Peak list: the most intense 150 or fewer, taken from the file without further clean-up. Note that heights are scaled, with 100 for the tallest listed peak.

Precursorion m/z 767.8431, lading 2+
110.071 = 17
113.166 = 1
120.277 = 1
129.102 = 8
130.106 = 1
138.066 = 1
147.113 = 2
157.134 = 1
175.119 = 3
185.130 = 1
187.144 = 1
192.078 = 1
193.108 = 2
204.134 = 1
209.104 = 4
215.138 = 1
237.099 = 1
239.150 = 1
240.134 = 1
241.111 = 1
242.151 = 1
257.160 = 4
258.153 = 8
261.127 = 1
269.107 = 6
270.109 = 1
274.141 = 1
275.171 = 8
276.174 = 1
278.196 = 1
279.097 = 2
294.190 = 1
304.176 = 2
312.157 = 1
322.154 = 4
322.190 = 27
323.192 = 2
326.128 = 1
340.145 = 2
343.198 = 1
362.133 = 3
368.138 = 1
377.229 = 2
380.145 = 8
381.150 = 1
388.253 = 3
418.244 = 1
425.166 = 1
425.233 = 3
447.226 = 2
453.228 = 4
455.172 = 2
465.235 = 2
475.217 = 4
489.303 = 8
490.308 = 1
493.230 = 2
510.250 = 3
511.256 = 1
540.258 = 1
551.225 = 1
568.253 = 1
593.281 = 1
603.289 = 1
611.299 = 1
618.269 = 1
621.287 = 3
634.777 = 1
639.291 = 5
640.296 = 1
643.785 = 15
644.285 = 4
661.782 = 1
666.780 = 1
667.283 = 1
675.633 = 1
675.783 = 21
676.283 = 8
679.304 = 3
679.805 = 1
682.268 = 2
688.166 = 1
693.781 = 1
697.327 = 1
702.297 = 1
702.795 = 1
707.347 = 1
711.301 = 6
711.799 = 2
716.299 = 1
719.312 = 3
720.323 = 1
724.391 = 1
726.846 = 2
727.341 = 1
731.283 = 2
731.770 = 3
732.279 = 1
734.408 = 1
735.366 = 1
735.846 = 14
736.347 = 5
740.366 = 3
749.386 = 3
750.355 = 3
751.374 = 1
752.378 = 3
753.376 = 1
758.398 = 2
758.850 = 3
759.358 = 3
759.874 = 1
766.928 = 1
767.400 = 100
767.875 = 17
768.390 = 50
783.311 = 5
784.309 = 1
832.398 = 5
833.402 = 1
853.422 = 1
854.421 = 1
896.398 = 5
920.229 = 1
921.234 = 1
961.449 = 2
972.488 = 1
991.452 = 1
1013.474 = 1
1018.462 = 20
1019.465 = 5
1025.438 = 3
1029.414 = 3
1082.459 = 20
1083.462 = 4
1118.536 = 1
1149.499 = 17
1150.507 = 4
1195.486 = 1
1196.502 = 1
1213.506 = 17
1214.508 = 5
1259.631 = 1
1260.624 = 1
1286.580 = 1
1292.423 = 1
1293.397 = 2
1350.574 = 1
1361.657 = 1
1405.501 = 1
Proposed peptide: IAHMGELTMNDM[Oxidation]R
Certainty: near certain
Next best: none
Modified residues: oxidation on M12
Calculated mass: 1533.6738 Da
Explained intensity: 50%
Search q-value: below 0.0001
Organism: Akkermansia muciniphila
Residues whose order the peaks leave open: N10-D11
Peak labels: 110.071 imm H | 157.134 a2 | 175.119 y1 | 185.130 b2 | 187.144 internal LT-CO | 209.104 internal AH | 215.138 internal LT | 241.111 internal HM-CO | 269.107 internal HM | 270.109 internal HM isotope | 294.190 a3 | 304.176 b3-H2O | 322.154 y2 | 322.190 b3 | 323.192 b3 isotope | 326.128 internal HMG | 340.145 internal AHM | 425.233 a4 | 453.228 b4 | 455.172 internal HMGE | 510.250 b5 | 511.256 b5 isotope | 551.225 y4 | 611.299 a6 | 618.269 y5-CH4SO | 621.287 b6-H2O | 639.291 b6 | 640.296 b6 isotope | 643.785 y11-CH4SO++ | 644.285 y11-CH4SO++ isotope | 666.780 y11-H2O++ | 667.283 y11-H2O++ isotope | 675.783 y11++ | 676.283 y11++ isotope | 679.304 y12-CH4SO++ | 679.805 y12-CH4SO++ isotope | 682.268 y5 | 702.297 y12-H2O++ | 702.795 y12-H2O++ isotope | 711.301 y12++ | 711.799 y12++ isotope | 719.312 y6-CH4SO | 735.846 parent-CH4SO++ | 736.347 parent-CH4SO++ isotope | 752.378 b7 | 753.376 b7 isotope | 783.311 y6 | 784.309 y6 isotope | 832.398 y7-CH4SO | 833.402 y7-CH4SO isotope | 853.422 b8 | 854.421 b8 isotope | 896.398 y7 | 1018.462 y9-CH4SO | 1019.465 y9-CH4SO isotope | 1025.438 y8 | 1082.459 y9 | 1083.462 y9 isotope | 1149.499 y10-CH4SO | 1150.507 y10-CH4SO isotope | 1195.486 y10-H2O | 1196.502 b11-NH3 | 1213.506 y10 | 1214.508 y10 isotope | 1350.574 y11

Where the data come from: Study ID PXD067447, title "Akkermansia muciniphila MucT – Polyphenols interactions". The specimen is from Akkermansia muciniphila ATCC BAA-835. The sample was digested using trypsin. Setup: Orbitrap Exploris 480, HCD.